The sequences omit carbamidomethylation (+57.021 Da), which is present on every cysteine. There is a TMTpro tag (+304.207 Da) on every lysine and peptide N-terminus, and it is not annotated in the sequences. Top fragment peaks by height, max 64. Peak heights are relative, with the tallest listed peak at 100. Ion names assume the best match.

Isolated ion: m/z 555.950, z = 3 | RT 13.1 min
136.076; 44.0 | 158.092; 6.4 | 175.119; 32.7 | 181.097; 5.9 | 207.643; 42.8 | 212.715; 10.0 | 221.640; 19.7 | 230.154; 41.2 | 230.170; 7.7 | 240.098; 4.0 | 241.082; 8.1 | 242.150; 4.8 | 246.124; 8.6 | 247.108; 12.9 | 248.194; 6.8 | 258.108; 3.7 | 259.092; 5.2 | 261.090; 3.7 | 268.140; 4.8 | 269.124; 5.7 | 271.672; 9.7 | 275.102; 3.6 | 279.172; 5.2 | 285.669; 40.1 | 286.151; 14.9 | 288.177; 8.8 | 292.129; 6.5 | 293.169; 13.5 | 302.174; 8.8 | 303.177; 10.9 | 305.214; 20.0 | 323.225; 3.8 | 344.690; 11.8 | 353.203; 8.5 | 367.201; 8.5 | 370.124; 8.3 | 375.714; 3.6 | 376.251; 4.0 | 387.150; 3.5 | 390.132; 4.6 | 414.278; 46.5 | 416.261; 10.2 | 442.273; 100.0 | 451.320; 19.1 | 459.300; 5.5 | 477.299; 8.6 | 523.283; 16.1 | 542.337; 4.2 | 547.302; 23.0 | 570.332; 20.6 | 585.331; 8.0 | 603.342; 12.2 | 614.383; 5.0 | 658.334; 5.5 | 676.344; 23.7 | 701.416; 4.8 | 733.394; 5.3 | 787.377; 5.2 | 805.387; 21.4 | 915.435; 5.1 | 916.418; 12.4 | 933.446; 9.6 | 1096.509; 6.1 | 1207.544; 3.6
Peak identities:
- y1, 175.119
- y2, 303.177
- y3, 416.261
- y4, 547.302
- y5, 676.344
- y6, 805.387
- y7, 933.446
- y8, 1096.509
- b1, 442.273
- b1 2+, 221.640
- b2, 570.332
- b2 2+, 285.669
- b3, 733.394
- b3 2+, 367.201
- y1-NH3, 158.092
- y2-NH3, 286.151
- y5-H2O, 658.334
- y6-H2O, 787.377
- y7-H2O, 915.435
- y7-NH3, 916.418
- y9-NH3, 1207.544
- a1, 414.278
- a2, 542.337
- internal QE-H2O, 240.098
- internal EE-H2O, 241.082
- internal IQ, 242.150
- internal QE, 258.108
- internal EE, 259.092
- internal EM, 261.090
- internal QY, 292.129
- internal QEE, 387.150
- internal EEM, 390.132
- imm Y, 136.076
- tag ion, 305.214
Candidate: HQYQEEMIQR
Conf.: high, 99%
PTMs: only the fixed ones | Chemical formula: C65[13C]7H113N19[15N]2O22S | Monoisotopic mass: 1664.8265 Da | Intensity explained: 63% | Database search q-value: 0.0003 | Organism: Rattus norvegicus | Order taken from the database: none

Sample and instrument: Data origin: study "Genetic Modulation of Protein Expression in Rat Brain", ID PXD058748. Biological source: Rattus norvegicus. Recorded for this sample: material: whole brain. Digestion protease: trypsin. Fragmentation: HCD; instrument: Orbitrap Fusion.